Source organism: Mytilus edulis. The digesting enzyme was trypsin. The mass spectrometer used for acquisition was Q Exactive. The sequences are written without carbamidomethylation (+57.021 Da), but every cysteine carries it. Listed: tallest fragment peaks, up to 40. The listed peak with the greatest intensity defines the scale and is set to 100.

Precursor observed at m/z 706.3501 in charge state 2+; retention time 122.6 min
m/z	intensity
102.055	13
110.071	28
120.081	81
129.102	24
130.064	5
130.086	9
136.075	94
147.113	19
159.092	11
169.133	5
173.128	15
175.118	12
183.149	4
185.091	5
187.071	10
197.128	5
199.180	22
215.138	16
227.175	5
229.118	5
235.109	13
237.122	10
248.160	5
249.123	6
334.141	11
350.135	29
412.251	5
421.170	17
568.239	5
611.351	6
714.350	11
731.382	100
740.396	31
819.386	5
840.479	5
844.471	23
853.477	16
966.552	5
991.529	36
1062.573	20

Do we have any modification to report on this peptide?
None.

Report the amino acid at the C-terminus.
R (arginine).

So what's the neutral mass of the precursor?
By the relation M = (m/z − 1.00728) × 2, M is 1410.686 Da.

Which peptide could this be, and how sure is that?
DAYAFIPFSAGPR
Chance of being right: 99%

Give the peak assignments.
y1 (175.12), y7 (731.38), y8 (844.47), y9 (991.53), y10 (1062.57), b2 (187.07), b3 (350.14), b4 (421.17), b5 (568.24), y7-NH3 (714.35), internal AY (235.11), Imm-F (120.08), Imm-Y (136.08)

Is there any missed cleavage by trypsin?
Missed cleavages: none.